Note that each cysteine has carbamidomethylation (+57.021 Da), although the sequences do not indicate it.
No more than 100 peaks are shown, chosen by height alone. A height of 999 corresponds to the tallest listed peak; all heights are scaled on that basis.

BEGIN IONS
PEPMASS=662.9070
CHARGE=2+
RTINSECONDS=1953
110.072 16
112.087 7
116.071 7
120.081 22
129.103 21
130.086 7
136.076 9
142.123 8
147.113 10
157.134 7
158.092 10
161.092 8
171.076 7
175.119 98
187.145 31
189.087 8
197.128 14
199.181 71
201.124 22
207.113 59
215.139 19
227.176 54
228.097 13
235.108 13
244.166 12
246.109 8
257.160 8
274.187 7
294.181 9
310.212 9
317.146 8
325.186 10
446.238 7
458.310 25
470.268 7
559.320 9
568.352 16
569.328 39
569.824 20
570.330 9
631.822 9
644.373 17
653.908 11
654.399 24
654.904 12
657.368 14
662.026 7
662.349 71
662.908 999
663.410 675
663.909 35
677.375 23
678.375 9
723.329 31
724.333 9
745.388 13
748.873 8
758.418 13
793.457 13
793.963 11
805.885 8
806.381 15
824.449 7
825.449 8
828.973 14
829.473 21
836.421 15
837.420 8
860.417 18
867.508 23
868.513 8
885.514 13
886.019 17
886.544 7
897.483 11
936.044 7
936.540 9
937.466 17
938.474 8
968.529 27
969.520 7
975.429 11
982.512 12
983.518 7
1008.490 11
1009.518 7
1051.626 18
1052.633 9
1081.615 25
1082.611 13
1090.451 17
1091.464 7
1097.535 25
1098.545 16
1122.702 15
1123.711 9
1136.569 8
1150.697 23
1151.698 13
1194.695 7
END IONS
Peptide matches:
1) ILIANRGEIAVR (prob. 99%)
Mods: none
Chemical formula: C58H105N19O16
Monoisotopic mass: 1323.7987 Da
Matched intensity: 69%
Organism: Frankia alni
Observed mass: 1323.799 Da
Peak assignments:
m/z 112.087: imm R-NH3
m/z 158.092: y1-NH3
m/z 175.119: y1
m/z 199.181: a2
m/z 227.176: b2
m/z 257.160: y2-NH3
m/z 274.187: y2
m/z 458.310: y4
m/z 644.373: y6
m/z 653.908: precursor-H2O(2+)
m/z 654.399: precursor-NH3(2+)
m/z 654.904: precursor-NH3(2+) isotope
m/z 662.908: precursor(2+)
m/z 663.410: precursor(2+) isotope
m/z 663.909: precursor(2+) 2nd isotope
m/z 867.508: b8
m/z 868.513: b8 isotope
m/z 897.483: y8-NH3
m/z 968.529: y9-NH3
m/z 1051.626: b10
m/z 1052.633: b10 isotope
m/z 1081.615: y10-NH3
m/z 1082.611: y10-NH3 isotope
m/z 1122.702: a11
m/z 1123.711: a11 isotope
m/z 1150.697: b11
m/z 1151.698: b11 isotope
m/z 1194.695: y11-NH3
Probably mixed in: STGAATLGGDEAFK (2+), giving y1 147.113, b2 189.087, b3 246.109, y2 294.181, b4 317.146, y7 723.329, y8 836.421, y9 937.466

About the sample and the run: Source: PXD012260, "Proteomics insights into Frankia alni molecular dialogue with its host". The sample was prepared from Frankia alni ACN14a. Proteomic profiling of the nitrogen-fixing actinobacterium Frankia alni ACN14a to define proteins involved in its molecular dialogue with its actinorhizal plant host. Sample conditions: strain: ACN14a. Proteins were proteolysed with trypsin. The mass spectrometer was Q Exactive.